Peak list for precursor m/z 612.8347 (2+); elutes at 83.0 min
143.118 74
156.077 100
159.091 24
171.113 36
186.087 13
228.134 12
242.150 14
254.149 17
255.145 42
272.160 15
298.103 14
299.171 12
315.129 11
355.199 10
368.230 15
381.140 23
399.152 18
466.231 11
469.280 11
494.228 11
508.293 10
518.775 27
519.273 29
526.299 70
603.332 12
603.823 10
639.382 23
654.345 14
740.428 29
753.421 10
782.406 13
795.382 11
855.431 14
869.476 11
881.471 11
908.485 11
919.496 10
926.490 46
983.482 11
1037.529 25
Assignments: 143.118 -> a2, 156.077 -> y1, 171.113 -> b2, 186.087 -> internal QG, 228.134 -> internal VQ, 254.149 -> internal TIG-H2O, 255.145 -> y2, 272.160 -> internal TIG, 299.171 -> b3, 315.129 -> internal QGE, 368.230 -> y3, 469.280 -> y4, 508.293 -> y5-H2O, 518.775 -> y10-H2O²⁺, 519.273 -> y10-H2O²⁺ 13C, 526.299 -> y5, 603.823 -> parent-H2O²⁺, 639.382 -> y6, 740.428 -> y7, 869.476 -> y8, 908.485 -> y9-H2O, 926.490 -> y9, 1037.529 -> y10-NH3
Assignment: AVQGETIGTLVH (firm)
Modified residues: none
Error: +3.1 ppm
Backbone bonds with an ion: 10 of 11
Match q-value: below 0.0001
Protein match: Uridylate kinase (pyrH, Q6MGY5)
Location: 226-237
Neutral mass: 1223.655 Da

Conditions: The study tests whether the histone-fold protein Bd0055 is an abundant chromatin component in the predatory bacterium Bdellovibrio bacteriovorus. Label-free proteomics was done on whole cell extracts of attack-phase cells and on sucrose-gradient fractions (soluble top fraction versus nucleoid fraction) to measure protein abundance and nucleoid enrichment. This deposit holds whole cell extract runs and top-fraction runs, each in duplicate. Sample details: organism: Bdellovibrio bacteriovorus; material: cells; extract: whole cell extract; method: Q Exactive, HCD, 120 min gradient. Cleaved with trypsin. Fragmentation by HCD.